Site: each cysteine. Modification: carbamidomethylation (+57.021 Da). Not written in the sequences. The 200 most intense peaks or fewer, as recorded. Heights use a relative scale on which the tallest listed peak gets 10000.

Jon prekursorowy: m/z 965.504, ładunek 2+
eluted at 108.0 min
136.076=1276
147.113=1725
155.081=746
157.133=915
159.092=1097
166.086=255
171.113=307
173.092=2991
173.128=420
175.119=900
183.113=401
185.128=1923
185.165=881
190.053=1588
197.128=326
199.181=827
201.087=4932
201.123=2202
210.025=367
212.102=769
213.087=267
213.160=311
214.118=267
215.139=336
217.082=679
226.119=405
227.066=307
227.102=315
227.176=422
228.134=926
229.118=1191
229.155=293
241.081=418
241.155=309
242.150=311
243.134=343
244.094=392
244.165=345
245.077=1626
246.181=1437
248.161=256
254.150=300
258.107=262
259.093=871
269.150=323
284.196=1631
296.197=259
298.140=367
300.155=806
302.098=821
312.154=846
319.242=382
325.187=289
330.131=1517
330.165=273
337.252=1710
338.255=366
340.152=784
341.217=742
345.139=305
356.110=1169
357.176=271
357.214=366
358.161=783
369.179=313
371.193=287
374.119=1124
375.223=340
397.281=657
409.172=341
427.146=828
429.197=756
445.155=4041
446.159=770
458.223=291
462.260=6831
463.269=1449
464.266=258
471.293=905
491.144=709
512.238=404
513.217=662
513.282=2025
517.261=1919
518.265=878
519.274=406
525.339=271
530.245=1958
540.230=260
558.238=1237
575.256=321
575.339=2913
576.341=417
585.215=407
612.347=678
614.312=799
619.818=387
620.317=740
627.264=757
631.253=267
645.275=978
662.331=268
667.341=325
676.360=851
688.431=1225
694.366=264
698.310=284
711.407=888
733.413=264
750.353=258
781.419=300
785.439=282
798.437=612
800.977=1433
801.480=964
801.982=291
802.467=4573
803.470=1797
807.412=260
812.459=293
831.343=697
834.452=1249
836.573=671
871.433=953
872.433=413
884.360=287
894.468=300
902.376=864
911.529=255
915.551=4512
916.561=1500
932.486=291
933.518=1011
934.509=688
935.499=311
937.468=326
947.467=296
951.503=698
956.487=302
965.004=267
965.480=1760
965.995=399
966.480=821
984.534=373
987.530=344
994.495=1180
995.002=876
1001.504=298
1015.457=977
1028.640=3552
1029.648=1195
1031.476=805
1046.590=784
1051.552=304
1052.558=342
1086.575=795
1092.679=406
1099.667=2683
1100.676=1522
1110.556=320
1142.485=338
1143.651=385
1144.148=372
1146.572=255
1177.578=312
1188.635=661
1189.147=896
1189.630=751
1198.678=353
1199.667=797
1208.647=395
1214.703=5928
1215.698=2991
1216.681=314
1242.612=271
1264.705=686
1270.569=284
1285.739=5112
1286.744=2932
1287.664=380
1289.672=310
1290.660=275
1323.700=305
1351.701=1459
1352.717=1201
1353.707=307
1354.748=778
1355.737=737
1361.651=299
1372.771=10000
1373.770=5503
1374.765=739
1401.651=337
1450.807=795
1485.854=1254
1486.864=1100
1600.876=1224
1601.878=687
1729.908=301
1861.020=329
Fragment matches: 147.113 = y1 +K, 246.181 = y2 +V, 375.223 = y3 +E, 462.260 = y4 +S, 575.339 = y5 +L, 688.431 = y6 +I, 802.467 = y7 +N, 915.551 = y8 +L, 1028.640 = y9 +L, 1099.667 = y10 +A, 1214.703 = y11 +D, 1285.739 = y12 +A, 1372.771 = y13 +S, 1485.854 = y14 +L, 1600.876 = y15 +D, 1729.908 = y16 +E, 201.087 = b2 +AE, 330.131 = b3 +E, 445.155 = b4 +D, 558.238 = b5 +L, 645.275 = b6 +S, 831.343 = b8 +AD, 902.376 = b9 +A, 1015.457 = b10 +L, 229.155 = y2-NH3, 357.214 = y3-H2O, 785.439 = y7-NH3, 1354.748 = y13-H2O, 427.146 = b4-H2O, 540.230 = b5-H2O, 627.264 = b6-H2O, 698.310 = b7-H2O, 884.360 = b9-H2O, 173.092 = a2, 530.245 = a5, 956.487 = parent-H2O++, 157.133 = AL-CO internal, 173.128 = LS-CO internal, 183.113 = LS-H2O internal, 185.128 = AL internal, 199.181 = LL-CO internal, 201.123 = LS internal, 217.082 = SE internal, 227.066 = ED-H2O internal, 227.176 = LL internal, 228.134 = LN internal, 229.118 = DL internal, 241.081 = EE-H2O internal, 245.077 = ED internal, 258.107 = ADA internal, 259.093 = EE internal, 300.155 = DAL internal, 312.154 = LSE-H2O internal, 330.165 = LSE internal, 340.152 = EDL-H2O internal, 341.217 = LLN internal, 345.139 = SADA internal, 356.110 = EED-H2O internal, 358.161 = EDL internal, 371.193 = ADAL internal, 374.119 = EED internal, 446.159 = b4 M+1, 576.341 = y5 M+1, 803.470 = y7 M+1, 916.561 = y8 M+1, 1029.648 = y9 M+1, 1100.676 = y10 M+1, 1215.698 = y11 M+1, 1286.744 = y12 M+1, 1373.770 = y13 M+1, 1374.765 = y13 M+2, 1486.864 = y14 M+1, 1601.878 = y15 M+1
Potential peptides:
1. AEEDLSADALLNILSEVK (99%)
Calculated monoisotopic mass: 1928.9943 Da; Protein match: Ubiquitin-like modifier-activating enzyme 6 (UBA6, A0AVT1); Location: 774-791; Species: Homo sapiens

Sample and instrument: The sample was prepared from Homo sapiens. Fragmentation by HCD.